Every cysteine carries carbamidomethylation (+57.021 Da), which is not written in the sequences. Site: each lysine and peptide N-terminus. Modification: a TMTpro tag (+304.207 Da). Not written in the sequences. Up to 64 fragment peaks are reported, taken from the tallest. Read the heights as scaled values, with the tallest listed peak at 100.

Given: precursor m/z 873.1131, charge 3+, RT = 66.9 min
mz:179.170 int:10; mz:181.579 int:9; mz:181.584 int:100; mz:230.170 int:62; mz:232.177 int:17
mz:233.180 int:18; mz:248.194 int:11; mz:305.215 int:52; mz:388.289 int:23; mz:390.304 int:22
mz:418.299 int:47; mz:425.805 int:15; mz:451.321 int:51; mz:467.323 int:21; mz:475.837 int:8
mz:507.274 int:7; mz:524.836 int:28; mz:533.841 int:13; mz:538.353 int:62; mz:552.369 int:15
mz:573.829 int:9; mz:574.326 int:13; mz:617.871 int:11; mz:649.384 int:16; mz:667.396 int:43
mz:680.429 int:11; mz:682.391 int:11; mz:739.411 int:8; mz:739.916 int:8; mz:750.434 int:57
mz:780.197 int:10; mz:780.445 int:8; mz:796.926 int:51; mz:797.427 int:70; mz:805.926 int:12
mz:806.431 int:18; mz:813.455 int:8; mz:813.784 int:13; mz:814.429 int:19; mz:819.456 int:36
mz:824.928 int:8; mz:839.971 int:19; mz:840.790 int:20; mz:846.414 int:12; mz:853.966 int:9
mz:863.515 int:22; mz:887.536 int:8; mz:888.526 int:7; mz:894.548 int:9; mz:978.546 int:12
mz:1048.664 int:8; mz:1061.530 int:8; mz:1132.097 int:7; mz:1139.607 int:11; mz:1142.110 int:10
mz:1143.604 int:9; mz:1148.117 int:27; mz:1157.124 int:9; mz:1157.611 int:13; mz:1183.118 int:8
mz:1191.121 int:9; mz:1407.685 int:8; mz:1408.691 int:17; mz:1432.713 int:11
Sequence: IKT[+79.9663]DGEENDIM[+15.9949]ESK
Assignment confidence: 99%
Calculated monoisotopic mass: 2616.3176 Da | Cleavages seen: 7 of 13 | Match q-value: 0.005 | From protein: RNA helicase (PF3D7_1231600, Q8I5A4) | Location: 24-37 | Species: Plasmodium falciparum | Stretches of unproven order: T3-D4, G5-I10
Annotation: y1 +K = 451.321, y2 +S = 538.353, y3 +E = 667.396, y4 +M[+15.9949] = 814.429, b1 +I = 418.299, b2++ +K = 425.805, b4++ +T[+79.9663]D = 573.829, y3-H2O = 649.384, y4-CH4SO = 750.434, y5-CH4SO = 863.515, y6-CH4SO = 978.546, b3-H3PO4++ = 467.323, b4-H3PO4 = 1048.664, b4-H3PO4++ = 524.836, b6-H3PO4++ = 617.871, b7-H3PO4++ = 682.391, b8-H3PO4++ = 739.411, b9-H3PO4++ = 796.926, a1 = 390.304, cleaved tag = 305.215, b8-H3PO4++ M+1 = 739.916, b9-H3PO4++ M+1 = 797.427

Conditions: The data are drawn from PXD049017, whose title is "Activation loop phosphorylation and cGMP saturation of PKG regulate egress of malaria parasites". The biological material was derived from Plasmodium falciparum 3D7. Sample details: strain: 3D7; material: schizonts; treatment: compound 2 for 2 h then washout for 15 min; extract: phosphopeptides (SMOAC TiO2 and Fe-NTA), high pH reversed-phase fraction; tmt mix: PKG-GFP control, pkg T695A and pkg T695E lines (rapamycin treated), 3 biological x 2 technical replicates; fraction: 4. The sample was digested using trypsin. Data were collected with HCD fragmentation on Orbitrap Eclipse.